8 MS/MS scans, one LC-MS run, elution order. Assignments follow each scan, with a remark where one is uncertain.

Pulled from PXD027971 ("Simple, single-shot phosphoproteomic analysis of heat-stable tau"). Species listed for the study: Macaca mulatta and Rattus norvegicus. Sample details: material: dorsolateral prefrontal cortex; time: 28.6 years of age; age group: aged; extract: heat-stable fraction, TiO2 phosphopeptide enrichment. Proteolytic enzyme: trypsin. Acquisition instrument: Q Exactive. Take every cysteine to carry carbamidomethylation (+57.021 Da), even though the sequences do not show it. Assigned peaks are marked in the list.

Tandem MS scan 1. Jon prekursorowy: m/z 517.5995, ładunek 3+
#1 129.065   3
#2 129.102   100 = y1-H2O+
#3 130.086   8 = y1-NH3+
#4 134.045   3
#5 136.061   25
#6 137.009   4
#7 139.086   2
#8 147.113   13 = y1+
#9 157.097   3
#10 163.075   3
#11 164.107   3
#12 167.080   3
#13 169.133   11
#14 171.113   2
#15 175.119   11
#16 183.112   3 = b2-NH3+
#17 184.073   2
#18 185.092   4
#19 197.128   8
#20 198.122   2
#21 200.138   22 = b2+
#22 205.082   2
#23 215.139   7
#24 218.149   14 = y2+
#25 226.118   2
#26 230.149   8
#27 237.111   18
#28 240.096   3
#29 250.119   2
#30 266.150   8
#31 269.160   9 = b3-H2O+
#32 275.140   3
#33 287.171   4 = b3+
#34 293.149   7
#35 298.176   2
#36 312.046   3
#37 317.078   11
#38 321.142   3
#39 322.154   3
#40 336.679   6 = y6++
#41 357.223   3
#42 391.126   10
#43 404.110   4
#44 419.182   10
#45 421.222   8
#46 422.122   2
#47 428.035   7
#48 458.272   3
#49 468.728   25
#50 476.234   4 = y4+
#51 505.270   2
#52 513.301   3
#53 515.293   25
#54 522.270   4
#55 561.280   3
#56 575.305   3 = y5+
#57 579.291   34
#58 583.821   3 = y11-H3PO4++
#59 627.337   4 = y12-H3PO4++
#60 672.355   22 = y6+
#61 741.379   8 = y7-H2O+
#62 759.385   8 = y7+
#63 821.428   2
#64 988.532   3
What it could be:
- AKSPVT[Phospho]KSPVEEAK | possible
- AKS[Phospho]PVTKSPVEEAK | unlikely
- AKSPVTKS[Phospho]PVEEAK | unlikely

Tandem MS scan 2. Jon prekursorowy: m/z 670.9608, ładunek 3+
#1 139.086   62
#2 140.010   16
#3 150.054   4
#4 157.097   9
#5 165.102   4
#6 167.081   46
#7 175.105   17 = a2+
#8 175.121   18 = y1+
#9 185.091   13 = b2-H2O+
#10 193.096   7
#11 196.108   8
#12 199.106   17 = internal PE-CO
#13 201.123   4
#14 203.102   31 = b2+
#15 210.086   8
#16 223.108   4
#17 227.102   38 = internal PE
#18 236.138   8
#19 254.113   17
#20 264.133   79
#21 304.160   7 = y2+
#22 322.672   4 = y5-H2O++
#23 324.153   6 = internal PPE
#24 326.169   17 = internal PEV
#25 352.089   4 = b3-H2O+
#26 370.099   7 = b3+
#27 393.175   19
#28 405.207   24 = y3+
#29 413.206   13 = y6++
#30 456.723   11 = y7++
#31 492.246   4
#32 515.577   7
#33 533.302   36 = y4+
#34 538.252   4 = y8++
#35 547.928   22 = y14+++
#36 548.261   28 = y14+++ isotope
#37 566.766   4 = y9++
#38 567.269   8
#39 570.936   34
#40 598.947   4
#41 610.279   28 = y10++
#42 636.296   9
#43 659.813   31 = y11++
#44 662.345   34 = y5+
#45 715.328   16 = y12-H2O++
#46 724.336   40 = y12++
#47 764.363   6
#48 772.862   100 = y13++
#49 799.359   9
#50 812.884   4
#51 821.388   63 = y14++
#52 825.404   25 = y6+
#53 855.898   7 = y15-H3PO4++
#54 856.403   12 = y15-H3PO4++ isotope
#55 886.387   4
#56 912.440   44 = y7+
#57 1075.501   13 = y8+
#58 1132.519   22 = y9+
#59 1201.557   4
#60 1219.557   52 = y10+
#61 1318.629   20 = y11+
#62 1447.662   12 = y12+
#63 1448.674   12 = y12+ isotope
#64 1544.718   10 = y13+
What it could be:
- TTS[Phospho]PPEVSGYSYEKTER | probable
Error: -0.7 ppm
Matched intensity: 69%

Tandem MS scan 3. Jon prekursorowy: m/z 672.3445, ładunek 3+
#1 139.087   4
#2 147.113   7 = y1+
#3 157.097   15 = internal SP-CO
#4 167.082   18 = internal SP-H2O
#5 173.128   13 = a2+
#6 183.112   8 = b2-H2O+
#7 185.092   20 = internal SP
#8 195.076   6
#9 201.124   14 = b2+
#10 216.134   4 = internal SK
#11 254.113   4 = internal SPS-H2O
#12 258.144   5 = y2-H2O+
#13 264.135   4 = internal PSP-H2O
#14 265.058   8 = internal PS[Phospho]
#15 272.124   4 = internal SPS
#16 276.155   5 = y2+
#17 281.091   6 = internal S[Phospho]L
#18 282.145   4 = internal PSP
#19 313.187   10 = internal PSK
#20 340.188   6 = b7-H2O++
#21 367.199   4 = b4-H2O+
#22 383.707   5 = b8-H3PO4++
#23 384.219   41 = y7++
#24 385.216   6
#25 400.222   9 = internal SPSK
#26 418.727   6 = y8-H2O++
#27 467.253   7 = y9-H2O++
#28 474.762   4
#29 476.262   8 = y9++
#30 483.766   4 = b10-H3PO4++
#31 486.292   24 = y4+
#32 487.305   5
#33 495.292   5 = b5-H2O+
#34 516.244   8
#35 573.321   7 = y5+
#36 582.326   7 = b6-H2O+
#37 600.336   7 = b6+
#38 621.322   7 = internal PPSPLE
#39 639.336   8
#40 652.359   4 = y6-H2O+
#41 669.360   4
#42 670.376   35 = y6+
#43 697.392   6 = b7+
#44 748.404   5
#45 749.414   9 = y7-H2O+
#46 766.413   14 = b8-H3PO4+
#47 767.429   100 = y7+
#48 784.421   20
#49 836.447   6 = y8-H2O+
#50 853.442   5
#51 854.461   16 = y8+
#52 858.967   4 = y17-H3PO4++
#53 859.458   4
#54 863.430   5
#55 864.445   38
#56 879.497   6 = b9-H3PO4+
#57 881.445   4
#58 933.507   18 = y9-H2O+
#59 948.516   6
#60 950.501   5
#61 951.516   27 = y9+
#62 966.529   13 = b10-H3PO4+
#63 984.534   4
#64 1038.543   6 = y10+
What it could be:
- LSPSKSPS[Phospho]LSPSPPSPLEK | possible
- LSPSKSPSLS[Phospho]PSPPSPLEK | unlikely
- LSPSKS[Phospho]PSLSPSPPSPLEK | unlikely

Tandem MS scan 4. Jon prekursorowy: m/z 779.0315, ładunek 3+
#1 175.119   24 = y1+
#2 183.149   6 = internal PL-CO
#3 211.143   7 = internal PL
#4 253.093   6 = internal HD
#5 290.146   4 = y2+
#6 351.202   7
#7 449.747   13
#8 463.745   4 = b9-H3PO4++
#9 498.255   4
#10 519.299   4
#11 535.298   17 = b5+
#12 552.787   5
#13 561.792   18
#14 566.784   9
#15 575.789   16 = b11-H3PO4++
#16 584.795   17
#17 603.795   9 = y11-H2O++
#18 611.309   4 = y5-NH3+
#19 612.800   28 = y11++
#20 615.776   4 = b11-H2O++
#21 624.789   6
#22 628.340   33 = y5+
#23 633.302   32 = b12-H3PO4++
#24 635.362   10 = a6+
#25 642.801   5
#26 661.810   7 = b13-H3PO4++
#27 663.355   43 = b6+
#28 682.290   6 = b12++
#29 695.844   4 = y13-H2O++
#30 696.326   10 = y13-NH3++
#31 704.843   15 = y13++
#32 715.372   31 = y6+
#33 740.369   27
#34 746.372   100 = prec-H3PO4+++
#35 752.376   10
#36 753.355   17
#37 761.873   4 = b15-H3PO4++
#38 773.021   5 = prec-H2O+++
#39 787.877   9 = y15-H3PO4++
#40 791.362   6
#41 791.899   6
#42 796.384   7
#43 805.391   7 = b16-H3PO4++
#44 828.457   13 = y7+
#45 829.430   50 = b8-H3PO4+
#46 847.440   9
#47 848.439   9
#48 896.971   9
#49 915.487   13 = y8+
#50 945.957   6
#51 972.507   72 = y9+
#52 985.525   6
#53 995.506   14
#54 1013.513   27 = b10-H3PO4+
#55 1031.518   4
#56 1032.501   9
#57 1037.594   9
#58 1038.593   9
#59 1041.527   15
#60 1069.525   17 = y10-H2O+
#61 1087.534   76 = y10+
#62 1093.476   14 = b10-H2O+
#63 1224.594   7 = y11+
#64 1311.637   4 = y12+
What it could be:
- [Gln->pyro-Glu]-QPGLRQPS[Phospho]PSHDGSLSPLQDR | confident
Error: -1.2 ppm
Matched intensity: 74%

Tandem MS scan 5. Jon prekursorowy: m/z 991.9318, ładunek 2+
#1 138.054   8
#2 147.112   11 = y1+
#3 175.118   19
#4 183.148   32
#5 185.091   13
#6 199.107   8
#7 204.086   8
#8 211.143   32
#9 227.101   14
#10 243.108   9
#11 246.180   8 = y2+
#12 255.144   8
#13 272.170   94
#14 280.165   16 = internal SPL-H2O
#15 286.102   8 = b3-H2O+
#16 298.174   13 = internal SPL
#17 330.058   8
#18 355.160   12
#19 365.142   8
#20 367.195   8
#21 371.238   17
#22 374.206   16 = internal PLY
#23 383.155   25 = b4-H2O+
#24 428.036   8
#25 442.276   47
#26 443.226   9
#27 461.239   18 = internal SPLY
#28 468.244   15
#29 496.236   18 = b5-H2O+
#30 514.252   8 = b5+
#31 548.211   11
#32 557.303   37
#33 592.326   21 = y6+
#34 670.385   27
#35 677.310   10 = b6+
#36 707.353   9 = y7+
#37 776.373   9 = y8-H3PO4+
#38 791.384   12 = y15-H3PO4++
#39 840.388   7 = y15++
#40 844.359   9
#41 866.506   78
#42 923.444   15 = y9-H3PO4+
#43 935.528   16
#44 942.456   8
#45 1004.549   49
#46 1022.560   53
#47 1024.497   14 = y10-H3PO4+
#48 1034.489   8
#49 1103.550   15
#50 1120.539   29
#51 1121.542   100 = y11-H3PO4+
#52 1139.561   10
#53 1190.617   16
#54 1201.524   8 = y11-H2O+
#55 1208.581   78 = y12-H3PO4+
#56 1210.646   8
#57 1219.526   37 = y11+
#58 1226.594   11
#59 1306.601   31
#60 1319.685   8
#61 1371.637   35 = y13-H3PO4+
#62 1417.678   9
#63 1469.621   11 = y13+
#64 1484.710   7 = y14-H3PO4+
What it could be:
- ESSPLYSPTFS[Phospho]DSTSAVK | probable
Error: -3.4 ppm
Matched intensity: 39%

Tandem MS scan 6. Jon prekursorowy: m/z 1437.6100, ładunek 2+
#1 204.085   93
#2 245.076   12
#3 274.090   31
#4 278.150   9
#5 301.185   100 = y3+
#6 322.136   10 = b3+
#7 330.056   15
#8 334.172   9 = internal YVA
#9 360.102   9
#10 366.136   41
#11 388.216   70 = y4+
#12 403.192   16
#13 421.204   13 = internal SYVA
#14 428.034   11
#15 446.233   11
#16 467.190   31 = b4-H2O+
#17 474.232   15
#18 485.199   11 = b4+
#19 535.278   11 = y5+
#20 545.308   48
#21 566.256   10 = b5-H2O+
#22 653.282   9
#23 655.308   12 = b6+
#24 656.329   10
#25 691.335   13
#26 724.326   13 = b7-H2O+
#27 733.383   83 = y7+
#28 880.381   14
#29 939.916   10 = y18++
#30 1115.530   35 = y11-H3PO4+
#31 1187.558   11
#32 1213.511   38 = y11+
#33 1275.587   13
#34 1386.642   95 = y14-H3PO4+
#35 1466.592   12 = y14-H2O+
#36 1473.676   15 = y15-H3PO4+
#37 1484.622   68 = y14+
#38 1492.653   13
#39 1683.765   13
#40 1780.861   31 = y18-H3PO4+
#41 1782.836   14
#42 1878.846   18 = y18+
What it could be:
- AYSYVASSS[Phospho]PPLSPSSPSES[Phospho]PTFSPGK | possible
- AYSYVAS[Phospho]SSPPLSPSSPSES[Phospho]PTFSPGK | unlikely
- AYSYVASS[Phospho]SPPLSPSSPSES[Phospho]PTFSPGK | unlikely

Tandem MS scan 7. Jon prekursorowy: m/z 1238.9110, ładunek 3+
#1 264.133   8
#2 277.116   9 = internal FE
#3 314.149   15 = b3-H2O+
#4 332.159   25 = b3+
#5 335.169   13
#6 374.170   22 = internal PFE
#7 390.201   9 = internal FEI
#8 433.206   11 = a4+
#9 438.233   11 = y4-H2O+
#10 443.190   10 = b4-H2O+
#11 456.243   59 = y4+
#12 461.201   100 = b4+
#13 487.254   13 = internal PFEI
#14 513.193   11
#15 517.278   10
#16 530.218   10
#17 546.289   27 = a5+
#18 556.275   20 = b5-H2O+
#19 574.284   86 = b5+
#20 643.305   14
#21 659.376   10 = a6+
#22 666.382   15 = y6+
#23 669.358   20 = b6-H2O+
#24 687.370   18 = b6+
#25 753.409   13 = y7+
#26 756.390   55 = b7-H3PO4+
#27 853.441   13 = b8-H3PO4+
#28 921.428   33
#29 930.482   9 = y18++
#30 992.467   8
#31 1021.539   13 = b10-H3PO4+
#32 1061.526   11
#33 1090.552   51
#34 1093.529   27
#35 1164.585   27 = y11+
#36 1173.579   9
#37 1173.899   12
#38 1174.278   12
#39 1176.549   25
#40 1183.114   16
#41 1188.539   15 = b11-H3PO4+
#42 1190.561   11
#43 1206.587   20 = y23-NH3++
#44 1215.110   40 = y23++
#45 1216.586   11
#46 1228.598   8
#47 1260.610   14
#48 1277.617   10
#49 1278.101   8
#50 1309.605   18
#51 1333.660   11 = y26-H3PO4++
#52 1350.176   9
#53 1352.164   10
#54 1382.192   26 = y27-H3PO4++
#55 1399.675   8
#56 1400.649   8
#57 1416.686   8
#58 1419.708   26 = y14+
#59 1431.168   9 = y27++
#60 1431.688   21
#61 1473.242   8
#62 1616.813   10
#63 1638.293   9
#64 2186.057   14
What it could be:
- SPFEIIS[Phospho]PPAS[Phospho]PPEM[Oxidation]VGQRVPSAPGQESPIPDPK | probable
Error: +0.6 ppm
Matched intensity: 62%

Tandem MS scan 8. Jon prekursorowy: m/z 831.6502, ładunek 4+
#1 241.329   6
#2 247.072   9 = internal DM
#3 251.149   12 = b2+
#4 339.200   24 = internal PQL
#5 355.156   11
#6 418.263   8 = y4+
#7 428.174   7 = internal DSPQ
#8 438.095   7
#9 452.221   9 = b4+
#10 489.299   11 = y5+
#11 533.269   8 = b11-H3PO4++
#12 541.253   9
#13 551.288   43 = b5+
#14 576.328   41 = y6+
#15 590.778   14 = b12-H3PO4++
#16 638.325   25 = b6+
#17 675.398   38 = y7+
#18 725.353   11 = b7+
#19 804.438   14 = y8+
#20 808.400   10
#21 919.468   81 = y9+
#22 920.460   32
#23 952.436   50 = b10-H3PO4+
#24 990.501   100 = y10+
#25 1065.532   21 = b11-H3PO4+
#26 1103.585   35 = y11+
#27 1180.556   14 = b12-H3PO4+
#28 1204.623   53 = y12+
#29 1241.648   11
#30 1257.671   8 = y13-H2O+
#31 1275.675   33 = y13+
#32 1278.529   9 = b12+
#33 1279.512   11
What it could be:
- HLSNVSST[Phospho]GSIDMVDSPQLATLADEVSASLAK | possible
- HLSNVSSTGS[Phospho]IDMVDSPQLATLADEVSASLAK | unlikely
- HLSNVSS[Phospho]TGSIDMVDSPQLATLADEVSASLAK | unlikely